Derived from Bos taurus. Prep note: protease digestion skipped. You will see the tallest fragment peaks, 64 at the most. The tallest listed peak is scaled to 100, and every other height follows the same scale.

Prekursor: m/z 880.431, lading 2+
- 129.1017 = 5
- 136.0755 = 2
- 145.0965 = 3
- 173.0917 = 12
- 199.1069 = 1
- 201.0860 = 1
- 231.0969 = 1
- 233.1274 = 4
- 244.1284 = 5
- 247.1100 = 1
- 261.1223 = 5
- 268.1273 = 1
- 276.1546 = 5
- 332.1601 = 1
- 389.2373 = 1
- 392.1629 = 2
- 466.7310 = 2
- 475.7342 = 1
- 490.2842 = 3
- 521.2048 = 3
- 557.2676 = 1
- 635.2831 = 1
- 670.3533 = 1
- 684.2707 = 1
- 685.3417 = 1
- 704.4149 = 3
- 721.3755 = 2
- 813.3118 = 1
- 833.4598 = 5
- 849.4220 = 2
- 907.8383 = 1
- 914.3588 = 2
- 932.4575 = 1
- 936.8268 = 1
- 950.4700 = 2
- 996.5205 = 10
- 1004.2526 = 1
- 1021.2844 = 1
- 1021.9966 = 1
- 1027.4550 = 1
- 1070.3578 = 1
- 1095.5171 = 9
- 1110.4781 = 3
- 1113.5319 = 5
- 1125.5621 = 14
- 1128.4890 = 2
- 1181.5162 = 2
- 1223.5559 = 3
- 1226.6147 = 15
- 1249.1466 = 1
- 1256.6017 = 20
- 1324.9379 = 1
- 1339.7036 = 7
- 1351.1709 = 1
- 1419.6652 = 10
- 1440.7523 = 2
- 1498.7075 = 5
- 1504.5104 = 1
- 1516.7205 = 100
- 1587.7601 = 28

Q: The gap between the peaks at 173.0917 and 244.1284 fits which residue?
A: Peak-to-peak difference 71.0367; matches alanine (A), residue mass 71.0371.

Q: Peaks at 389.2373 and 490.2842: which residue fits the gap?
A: The step is 101.0469; threonine (T) has residue mass 101.0477 and matches it.

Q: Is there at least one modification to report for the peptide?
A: No modifications to list.

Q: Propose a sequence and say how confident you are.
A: TAAPYMEYETLTLKE - high, 99%

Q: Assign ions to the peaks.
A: y12+ = 1516.72 | y13+ = 1587.76 | y10+ = 1256.60 | y9+ = 1125.56 | b2+ = 173.09 | y8+ = 996.52 | y11+ = 1419.67 | internal PY = 261.12 | b3+ = 244.13 | y12-H2O+ = 1498.71 | y7+ = 833.46 | y2+ = 276.15 | internal PY-CO = 233.13 | y6+ = 704.41 | internal PYME = 521.20 | a2+ = 145.10 | y4+ = 490.28 | imm. Y = 136.08 | internal PYM = 392.16 | internal PYMEY = 684.27 | y3+ = 389.24 | internal PYMEYE = 813.31 | internal APY = 332.16 | internal ET = 231.10 | b6+ = 635.28
Apparently also in the isolation window: RGASNTYVTYLITTEA (2+, m/z 880.45): b8+ = 849.42 | b9+ = 950.47 | b10+ = 1113.53 | b11+ = 1226.61 | b12+ = 1339.70